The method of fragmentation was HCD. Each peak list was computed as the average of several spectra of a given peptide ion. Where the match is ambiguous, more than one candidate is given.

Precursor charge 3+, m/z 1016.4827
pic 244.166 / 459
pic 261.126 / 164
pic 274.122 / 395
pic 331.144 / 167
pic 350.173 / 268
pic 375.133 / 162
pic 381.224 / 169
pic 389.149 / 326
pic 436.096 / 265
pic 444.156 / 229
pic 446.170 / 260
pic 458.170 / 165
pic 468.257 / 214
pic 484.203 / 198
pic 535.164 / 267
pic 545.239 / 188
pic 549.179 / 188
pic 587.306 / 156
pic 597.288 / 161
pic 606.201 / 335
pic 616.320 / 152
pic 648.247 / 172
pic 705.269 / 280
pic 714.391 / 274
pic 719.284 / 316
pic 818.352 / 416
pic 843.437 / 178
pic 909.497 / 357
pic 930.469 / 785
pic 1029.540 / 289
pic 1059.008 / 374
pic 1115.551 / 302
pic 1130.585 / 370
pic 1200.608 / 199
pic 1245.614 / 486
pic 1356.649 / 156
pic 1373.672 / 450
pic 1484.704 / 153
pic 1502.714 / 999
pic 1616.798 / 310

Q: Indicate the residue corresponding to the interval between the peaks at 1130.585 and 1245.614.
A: The observed gap, 115.029, agrees with the residue mass of aspartate (D), 115.027.

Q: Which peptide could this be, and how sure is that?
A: IC[Carbamidomethyl]DC[Carbamidomethyl]VAVISN[Deamidated]GELIEQDTVSEVFSHPK
Assignment confidence: almost certain, 99%
Not ruled out: none found

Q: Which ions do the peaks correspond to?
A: 244.166 = y2, 274.122 = b2, 331.144 = internal C[Carbamidomethyl]VA, 375.133 = internal DC[Carbamidomethyl]V, 381.224 = y3, 389.149 = b3, 436.096 = internal C[Carbamidomethyl]DC[Carbamidomethyl], 446.170 = internal DC[Carbamidomethyl]VA, 468.257 = y4, 535.164 = internal C[Carbamidomethyl]DC[Carbamidomethyl]V, 549.179 = b4, 648.247 = b5, 714.391 = y6, 719.284 = b6, 818.352 = b7, 843.437 = y7, 930.469 = y8, 1029.540 = y9, 1059.008 = y19^2, 1115.551 = y20^2, 1130.585 = y10, 1200.608 = y22^2, 1245.614 = y11, 1356.649 = y12-17, 1373.672 = y12, 1484.704 = y13-18, 1502.714 = y13

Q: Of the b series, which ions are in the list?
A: b2, b3, b4, b5, b6 and b7.

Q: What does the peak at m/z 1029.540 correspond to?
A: m/z 1029.540 is assigned as y9, that is, the last 9 residues (VSEVFSHPK), charge 1+.

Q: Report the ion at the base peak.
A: The signal at m/z 1502.714 is annotated y13: the last 13 residues (EQDTVSEVFSHPK), charge 1+.